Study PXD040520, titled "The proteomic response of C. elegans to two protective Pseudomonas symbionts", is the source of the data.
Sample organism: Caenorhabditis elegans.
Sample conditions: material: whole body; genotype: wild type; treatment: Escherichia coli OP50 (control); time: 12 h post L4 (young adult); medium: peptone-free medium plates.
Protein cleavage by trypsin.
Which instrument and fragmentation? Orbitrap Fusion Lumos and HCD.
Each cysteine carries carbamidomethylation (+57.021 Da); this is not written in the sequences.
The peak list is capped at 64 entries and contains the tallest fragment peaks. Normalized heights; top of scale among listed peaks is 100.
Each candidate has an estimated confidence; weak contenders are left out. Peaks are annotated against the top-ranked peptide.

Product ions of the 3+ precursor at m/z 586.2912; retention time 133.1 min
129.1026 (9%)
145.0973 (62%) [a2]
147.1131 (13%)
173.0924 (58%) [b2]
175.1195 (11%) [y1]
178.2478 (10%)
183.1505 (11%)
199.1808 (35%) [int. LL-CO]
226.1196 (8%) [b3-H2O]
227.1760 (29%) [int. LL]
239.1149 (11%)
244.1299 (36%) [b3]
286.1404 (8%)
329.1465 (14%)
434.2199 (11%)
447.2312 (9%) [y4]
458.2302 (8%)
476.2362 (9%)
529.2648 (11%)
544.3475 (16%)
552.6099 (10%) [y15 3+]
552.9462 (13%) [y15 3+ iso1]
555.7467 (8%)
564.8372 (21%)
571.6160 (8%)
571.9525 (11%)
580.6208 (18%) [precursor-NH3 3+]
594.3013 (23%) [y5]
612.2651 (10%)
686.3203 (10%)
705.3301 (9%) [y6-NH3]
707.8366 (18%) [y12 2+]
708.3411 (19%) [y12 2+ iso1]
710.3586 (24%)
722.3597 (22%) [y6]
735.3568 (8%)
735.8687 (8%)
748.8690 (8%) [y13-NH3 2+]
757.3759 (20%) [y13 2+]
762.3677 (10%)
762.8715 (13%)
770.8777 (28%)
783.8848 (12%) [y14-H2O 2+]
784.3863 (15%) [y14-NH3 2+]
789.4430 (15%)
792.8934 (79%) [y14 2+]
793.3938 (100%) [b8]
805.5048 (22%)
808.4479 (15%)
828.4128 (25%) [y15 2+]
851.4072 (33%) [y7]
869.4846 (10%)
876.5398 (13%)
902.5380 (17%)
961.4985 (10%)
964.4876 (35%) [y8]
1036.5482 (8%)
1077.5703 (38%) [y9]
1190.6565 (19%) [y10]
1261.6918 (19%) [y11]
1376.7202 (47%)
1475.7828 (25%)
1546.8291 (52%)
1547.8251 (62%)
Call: TAAVDALLIEQFNTGR, carrying a potassium ion in place of a proton (+37.956 Da) at an undetermined site
How sure: 0.90
Source protein: Small ribosomal subunit protein eS8 (rps-8, P48156); Residues: 155-170; Observed mass: 1755.852 Da